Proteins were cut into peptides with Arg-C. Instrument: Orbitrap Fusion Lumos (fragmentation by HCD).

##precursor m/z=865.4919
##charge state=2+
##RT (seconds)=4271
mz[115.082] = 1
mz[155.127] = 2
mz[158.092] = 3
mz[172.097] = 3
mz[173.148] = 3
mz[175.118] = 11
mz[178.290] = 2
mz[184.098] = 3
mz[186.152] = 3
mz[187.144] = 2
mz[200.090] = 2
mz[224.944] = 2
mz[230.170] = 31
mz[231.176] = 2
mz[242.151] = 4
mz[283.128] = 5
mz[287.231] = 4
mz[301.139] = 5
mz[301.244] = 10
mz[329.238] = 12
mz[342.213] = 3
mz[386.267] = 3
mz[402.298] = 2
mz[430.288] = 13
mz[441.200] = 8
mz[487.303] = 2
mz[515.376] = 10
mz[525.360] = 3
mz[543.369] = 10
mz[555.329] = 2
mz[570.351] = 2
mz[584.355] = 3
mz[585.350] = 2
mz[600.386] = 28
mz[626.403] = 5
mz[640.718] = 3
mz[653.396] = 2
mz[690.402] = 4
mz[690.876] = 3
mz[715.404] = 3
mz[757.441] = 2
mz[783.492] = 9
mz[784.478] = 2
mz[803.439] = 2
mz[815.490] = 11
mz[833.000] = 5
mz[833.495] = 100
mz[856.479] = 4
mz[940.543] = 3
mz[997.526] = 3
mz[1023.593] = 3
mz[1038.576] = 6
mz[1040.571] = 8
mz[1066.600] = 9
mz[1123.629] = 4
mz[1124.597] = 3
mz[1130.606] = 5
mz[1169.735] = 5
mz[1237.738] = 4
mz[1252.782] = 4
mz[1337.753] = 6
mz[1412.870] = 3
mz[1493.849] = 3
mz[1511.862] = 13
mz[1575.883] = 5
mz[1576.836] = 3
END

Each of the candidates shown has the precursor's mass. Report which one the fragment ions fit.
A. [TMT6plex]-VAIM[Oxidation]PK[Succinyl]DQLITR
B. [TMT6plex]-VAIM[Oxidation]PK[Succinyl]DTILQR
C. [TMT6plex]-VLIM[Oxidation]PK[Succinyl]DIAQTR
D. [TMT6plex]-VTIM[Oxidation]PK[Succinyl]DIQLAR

D.

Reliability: 0.90
Peak assignments: {"y1": 175.118, "y4": 487.303, "y5": 600.386, "y6": 715.404, "y8": 1040.571, "b1": 329.238, "b2": 430.288, "b3": 543.369, "b4": 690.402, "b7": 1130.606, "y1-NH3": 158.092, "y3-NH3": 342.213, "b3-H2O": 525.360, "b4-CH4SO": 626.403, "b7-CH4SO": 1066.600, "a1": 301.244, "a2": 402.298, "a3": 515.376, "precursor-H2O++": 856.479, "int(PK[Succinyl]D)": 441.200, "cleaved tag": 230.170, "cleaved tag iso1": 231.176}